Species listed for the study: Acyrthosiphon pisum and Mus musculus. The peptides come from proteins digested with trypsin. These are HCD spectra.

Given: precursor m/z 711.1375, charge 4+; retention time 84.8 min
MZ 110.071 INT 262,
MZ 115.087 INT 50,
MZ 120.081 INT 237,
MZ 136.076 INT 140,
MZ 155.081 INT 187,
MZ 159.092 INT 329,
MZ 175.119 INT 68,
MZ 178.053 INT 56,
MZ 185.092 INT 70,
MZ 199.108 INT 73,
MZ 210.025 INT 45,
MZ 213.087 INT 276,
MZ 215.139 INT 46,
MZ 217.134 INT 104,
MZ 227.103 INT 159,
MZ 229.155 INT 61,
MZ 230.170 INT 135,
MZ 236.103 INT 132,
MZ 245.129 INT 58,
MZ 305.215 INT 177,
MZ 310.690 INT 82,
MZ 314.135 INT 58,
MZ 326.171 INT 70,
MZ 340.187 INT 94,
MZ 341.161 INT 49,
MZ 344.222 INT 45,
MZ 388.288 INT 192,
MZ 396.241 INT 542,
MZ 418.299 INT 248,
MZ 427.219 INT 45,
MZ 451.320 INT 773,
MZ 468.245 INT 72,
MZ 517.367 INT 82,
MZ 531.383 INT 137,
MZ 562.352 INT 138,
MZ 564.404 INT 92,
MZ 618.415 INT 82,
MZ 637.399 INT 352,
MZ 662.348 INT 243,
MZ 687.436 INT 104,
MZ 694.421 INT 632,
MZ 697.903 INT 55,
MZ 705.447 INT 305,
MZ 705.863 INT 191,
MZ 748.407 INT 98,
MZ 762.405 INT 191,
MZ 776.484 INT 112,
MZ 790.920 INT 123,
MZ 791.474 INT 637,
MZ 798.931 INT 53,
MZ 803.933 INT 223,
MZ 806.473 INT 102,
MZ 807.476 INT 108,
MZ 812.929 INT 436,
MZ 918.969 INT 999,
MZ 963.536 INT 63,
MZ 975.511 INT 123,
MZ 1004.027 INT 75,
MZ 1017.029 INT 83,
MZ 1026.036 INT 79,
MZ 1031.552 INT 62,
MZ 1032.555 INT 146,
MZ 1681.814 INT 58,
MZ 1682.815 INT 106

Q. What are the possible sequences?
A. DDFRK[TMTpro]ELDSITPDITPGWK[TMTpro]
Est. probability: 0.99

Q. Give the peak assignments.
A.
120.081  immonium F
155.081  int PG
159.092  immonium W
185.092  int PD-CO
199.108  int TP
213.087  int PD
215.139  int IT
305.215  cleaved tag
310.690  y2-NH3^2+
314.135  int TPD
326.171  int PDI
341.161  int PGW
396.241  y4^2+
427.219  int ITPD
451.320  y1
562.352  int K[TMTpro]E
637.399  y2
662.348  b8^2+
694.421  y3
705.863  b9^2+
762.405  b10^2+
791.474  y4
812.929  b11^2+
918.969  b13^2+
975.511  b14^2+
1017.029  b15-H2O^2+
1026.036  b15^2+